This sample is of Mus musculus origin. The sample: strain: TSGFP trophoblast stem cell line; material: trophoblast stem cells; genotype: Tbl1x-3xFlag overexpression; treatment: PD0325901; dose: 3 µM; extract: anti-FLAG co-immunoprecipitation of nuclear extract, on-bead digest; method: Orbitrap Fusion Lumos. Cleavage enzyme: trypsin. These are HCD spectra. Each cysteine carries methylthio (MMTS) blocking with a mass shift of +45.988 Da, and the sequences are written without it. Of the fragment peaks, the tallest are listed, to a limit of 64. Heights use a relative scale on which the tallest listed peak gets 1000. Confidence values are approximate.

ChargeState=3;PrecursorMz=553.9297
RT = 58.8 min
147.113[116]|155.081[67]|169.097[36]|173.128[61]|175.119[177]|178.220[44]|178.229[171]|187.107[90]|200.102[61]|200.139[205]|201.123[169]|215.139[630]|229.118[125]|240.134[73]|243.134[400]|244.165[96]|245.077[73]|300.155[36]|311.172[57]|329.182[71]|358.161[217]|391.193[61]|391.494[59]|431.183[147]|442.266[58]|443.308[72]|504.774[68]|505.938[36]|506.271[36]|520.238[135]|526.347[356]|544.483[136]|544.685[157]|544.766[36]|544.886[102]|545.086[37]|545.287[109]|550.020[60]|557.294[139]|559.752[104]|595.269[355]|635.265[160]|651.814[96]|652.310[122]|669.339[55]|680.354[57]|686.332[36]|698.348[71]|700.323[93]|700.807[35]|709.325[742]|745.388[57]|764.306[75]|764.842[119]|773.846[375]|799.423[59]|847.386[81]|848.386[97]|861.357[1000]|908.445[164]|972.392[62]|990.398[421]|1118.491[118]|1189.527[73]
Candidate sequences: {"LEDIAKEPEDETDR": "99%"}
Mods: none
Chemical formula: C68H110N18O30
Calculated mass: 1658.7635 Da
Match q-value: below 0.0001
Source protein: SMC5-SMC6 complex localization factor protein 2 (Slf2, Q6P9P0)
Neutral mass: 1658.767 Da
Matched peaks: y1 at 175.119, internal AK at 200.139, internal DI-CO at 201.123, a2 at 215.139, internal DI at 229.118, b2 at 243.134, internal ED at 245.077, internal DIA at 300.155, internal AKE-H2O at 311.172, internal AKE at 329.182, b3 at 358.161, y3 at 391.193, y7 2+ at 431.183, internal IAKE at 442.266, y4 at 520.238, y9 2+ at 559.752, y10 2+ at 595.269, y5 at 635.265, y11 2+ at 651.814, y11 2+ iso1 at 652.310, y12-H2O 2+ at 700.323, y12-NH3 2+ at 700.807, y12 2+ at 709.325, y6 at 764.306, y13-H2O 2+ at 764.842, y13 2+ at 773.846, b7 at 799.423, y7 at 861.357, y8-H2O at 972.392, y8 at 990.398, y9 at 1118.491, y10 at 1189.527